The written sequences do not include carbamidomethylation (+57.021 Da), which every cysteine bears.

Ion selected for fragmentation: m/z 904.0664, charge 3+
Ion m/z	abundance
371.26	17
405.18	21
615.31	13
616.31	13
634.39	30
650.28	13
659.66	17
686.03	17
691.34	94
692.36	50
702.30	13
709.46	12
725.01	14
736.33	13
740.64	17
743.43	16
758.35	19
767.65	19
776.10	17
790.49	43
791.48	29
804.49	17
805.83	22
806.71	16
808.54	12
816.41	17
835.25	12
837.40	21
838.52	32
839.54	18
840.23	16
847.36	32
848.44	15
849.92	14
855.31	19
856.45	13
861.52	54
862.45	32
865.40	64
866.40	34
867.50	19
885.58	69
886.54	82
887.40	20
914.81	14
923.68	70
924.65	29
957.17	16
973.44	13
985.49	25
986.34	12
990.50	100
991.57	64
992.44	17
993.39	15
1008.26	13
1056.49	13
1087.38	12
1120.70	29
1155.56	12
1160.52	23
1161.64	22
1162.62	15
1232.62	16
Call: AVYAEDSEPESDGEAGIEAVGSAAEEK
Estimated probability: 0.90
Precursor mass error: -0.1 ppm | Backbone bonds with an ion: 11 of 26 | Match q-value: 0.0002 | Source protein: SAP30-binding protein (SAP30BP, Q9UHR5) | Residues: 12-38 | Specificity: one end was not made by the enzyme | Residues whose order the peaks leave open: A1-S7, P9-D12, G13-E14, S22-K27
What each peak is:
y3 or b4 405.18
y13(2+) or y6-18 616.31
y6 634.39
y7 691.34
y7 13C 692.36
y15(2+) 709.46
b7 736.33
b14(2+) 740.64
b15(2+) 776.10
y8 790.49
y8 13C 791.48
b16(2+) 804.49
b8-18 847.36
b8-18 13C 848.44
y9 861.52
y9 13C 862.45
b8 865.40
b8 13C 866.40
y19(2+) 923.68
y10-17 973.44
y10 990.50
y10 13C 991.57
y12 or b11-18 1160.52

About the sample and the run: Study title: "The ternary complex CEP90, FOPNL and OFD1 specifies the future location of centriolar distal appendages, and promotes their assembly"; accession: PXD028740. Sample organism: Homo sapiens. Centrosome-nucleus complexes, streptavidin pull-down of biotinylated proteins, short SDS gel plug, trypsin in-gel digestion, ZipTip desalting; nano-LC C18, Orbitrap Fusion, HCD with ion trap MS/MS, label-free quantification. Experimental condition: strain: HEK293 Flp-In T-REx; material: centrosome-nucleus complexes; extract: streptavidin pull-down (BioID). The sample was digested using trypsin. Fragment spectra were generated by CID and measured on Orbitrap Fusion. Expect fragment mass errors of up to 0.5 m/z.